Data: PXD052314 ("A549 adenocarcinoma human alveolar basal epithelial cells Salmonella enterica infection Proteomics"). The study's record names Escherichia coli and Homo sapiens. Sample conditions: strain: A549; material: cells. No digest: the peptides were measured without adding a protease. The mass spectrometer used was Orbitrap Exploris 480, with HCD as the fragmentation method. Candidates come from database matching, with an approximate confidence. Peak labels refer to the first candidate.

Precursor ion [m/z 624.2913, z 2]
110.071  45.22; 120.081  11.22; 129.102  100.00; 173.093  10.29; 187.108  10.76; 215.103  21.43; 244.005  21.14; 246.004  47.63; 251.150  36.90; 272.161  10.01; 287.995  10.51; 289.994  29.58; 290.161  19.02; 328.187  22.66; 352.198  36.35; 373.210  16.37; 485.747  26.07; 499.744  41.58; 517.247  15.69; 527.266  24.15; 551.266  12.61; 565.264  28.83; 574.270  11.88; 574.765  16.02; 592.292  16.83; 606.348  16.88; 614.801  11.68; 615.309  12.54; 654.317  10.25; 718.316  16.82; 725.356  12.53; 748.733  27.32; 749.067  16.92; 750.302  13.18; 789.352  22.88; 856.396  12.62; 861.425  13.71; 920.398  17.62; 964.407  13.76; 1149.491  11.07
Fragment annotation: 110.071 [imm H], 187.108 [a2], 215.103 [b2], 328.187 [b3], 517.247 [y9^2+], 574.765 [y10^2+], 592.292 [prec-CH4SO^2+], 718.316 [y6], 725.356 [y7-CH4SO], 789.352 [y7], 856.396 [y8-CH4SO], 920.398 [y8]
Putative IDs: {"VDLMAHM[Oxidation]ASKE": 0.95}
Monoisotopic mass: 1246.5686 Da | Explained intensity: 26% | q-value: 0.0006 | Taxon: Homo sapiens | Precursor neutral mass: 1246.568 Da | Order not shown by the fragments: H6-E11